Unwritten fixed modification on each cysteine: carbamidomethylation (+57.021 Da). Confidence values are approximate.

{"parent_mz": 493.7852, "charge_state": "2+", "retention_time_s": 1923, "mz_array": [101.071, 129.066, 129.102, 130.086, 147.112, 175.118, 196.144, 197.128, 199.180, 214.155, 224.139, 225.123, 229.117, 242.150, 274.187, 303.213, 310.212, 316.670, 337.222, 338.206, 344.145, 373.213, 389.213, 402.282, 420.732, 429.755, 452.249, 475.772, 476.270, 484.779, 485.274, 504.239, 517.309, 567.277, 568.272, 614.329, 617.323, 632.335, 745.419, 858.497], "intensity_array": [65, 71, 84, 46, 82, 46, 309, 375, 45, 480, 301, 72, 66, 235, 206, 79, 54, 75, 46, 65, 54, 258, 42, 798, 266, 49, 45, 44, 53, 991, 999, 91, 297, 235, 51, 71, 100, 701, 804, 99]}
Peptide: QLIDDVRK, probability 99%
Mods: none | Theoretical neutral mass: 985.5556 Da | Error: +0.2 ppm | Backbone bonds with an ion: 7 of 7 | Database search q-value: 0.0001 | Protein: 6-phosphogluconate dehydrogenase, decarboxylating (Mp_5g10660, A0AAF6BH09) | Organism: Marchantia polymorpha | Observed mass: 985.556 Da | Order taken from the database: none
Peak assignments:
* 147.112 = y1
* 303.213 = y2
* 402.282 = y3
* 517.309 = y4
* 632.335 = y5
* 316.670 = y5 2+
* 745.419 = y6
* 373.213 = y6 2+
* 858.497 = y7
* 429.755 = y7 2+
* 242.150 = b2
* 420.732 = b7 2+
* 129.102 = y1-H2O
* 130.086 = y1-NH3
* 614.329 = y5-H2O
* 224.139 = b2-H2O
* 225.123 = b2-NH3
* 337.222 = b3-H2O
* 338.206 = b3-NH3
* 452.249 = b4-H2O
* 567.277 = b5-H2O
* 101.071 = a1
* 214.155 = a2
* 484.779 = precursor-H2O 2+
* 485.274 = precursor-NH3 2+
* 229.117 = int(ID)
* 344.145 = int(IDD)

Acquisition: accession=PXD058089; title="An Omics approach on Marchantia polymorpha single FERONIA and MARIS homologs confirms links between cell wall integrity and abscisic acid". The sample was taken from Marchantia polymorpha. The sample: run type: fraction series; material: thallus with rhizoids; pooled conditions: Tak-1, Tak-2, Mpfer-1, Mpmri-1; extract: strong cation exchange fractionation; fraction: SCX fraction 7. Digestion of the proteins employed trypsin. Peptides were fragmented with HCD and the spectra were recorded on Q Exactive Plus.